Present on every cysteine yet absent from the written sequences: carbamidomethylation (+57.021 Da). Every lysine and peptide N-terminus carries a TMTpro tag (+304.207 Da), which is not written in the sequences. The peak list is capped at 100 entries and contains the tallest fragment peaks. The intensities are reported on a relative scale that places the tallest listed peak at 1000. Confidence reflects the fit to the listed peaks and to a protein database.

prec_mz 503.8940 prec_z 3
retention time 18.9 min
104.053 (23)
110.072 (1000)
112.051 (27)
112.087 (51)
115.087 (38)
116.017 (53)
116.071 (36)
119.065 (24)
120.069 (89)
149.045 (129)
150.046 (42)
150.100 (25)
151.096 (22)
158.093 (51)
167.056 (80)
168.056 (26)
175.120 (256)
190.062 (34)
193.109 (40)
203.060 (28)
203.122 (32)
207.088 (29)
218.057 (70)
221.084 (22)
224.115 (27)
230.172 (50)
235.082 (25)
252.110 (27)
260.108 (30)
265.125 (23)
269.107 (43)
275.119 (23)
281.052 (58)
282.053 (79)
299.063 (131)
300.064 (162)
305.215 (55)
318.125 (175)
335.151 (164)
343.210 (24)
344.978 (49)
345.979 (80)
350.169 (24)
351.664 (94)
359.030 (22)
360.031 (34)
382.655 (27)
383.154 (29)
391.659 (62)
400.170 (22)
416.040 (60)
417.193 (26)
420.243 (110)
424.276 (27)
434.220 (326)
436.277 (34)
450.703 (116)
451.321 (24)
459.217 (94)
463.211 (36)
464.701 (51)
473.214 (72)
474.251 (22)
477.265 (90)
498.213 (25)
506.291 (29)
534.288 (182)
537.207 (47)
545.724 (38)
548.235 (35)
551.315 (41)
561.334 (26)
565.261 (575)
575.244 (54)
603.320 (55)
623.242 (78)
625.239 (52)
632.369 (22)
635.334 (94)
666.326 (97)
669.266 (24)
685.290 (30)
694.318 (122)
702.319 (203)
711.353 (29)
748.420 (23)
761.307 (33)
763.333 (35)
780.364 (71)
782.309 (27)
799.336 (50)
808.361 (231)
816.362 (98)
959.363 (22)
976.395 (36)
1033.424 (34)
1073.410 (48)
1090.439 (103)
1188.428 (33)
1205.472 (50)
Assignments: immonium M (104.05), immonium H (110.07), immonium R-NH3 (112.09), y1-NH3 (158.09), y1 (175.12), int NH-CO (224.12), int NH (252.11), int VC (260.11), int HM (269.11), whole tag (305.22), y2-NH3 (318.13), y2 (335.15), y5++ (351.66), int NHM (383.15), y6-NH3++ (400.17), y3-NH3 (417.19), b1 (420.24), y3 (434.22), b6-NH3++ (464.70), b6++ (473.21), b2 (477.27), a3 (506.29), b3 (534.29), y9-NH3++ (537.21), y9++ (545.72), y4-NH3 (548.24), y4 (565.26), a4 (666.33), y5-NH3 (685.29), b4 (694.32), y5 (702.32), a5 (780.36), y6-NH3 (799.34), b5 (808.36), y6 (816.36), y7-NH3 (959.36), y7 (976.40), y8 (1033.42), y9-NH3 (1073.41), y9 (1090.44)
Candidate peptides:
- DGGCNHMVCR | 99%
Calculated monoisotopic mass: 1508.6607 Da
Share of listed intensity explained: 63%
From protein: E3 ubiquitin-protein ligase ARIH1 (Arih1, Q9Z1K5)
Residues: 352-361
Neutral mass: 1508.660 Da
Residues whose order the peaks leave open: none
Probable co-eluting peptide: SQDLHCGACR/3 at m/z 503.24, with y4 (463.21), y5 (623.24), b3 (635.33), b4 (748.42)

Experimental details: Origin (species): Mus musculus. The proteins were cleaved with trypsin. The instrument in this experiment was Orbitrap Fusion Lumos.